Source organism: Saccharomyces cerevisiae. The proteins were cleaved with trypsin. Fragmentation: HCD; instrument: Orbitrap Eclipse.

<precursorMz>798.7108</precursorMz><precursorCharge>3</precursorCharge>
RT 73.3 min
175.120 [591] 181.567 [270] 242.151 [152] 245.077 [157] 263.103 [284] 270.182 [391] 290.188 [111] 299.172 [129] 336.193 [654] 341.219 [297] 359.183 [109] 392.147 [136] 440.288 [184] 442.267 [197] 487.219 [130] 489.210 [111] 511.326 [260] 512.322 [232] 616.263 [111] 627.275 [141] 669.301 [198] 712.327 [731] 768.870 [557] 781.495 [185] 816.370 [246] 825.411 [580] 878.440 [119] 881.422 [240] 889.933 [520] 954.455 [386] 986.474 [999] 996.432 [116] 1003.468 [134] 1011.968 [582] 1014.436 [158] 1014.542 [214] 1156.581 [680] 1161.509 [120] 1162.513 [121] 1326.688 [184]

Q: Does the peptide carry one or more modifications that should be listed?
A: Yes, as follows: cyclisation to pyroglutamate on the N-terminus and acetylation on K9.

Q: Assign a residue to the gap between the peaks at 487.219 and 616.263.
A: Gap: 129.044 | Match: glutamate (E) | Residue mass: 129.043

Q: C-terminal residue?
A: That is arginine (R).

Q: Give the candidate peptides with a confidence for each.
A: [Gln->pyro-Glu]-QIFDEELIK[Acetyl]QEDEEYRER
Reliability: confident, 99%

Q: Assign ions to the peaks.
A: 175.120 [y1]; 245.077 [internal DE]; 263.103 [internal FD]; 299.172 [internal K[Acetyl]Q]; 392.147 [internal FDE]; 487.219 [b4]; 616.263 [b5]; 627.275 [y9^2]; 712.327 [y10^2]; 768.870 [y11^2]; 825.411 [y12^2]; 889.933 [y13^2]; 954.455 [y14^2]; 996.432 [y7]; 1011.968 [y15^2]

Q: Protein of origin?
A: General amino acid permease AGP1 (AGP1, P25376), residues 601 to 618.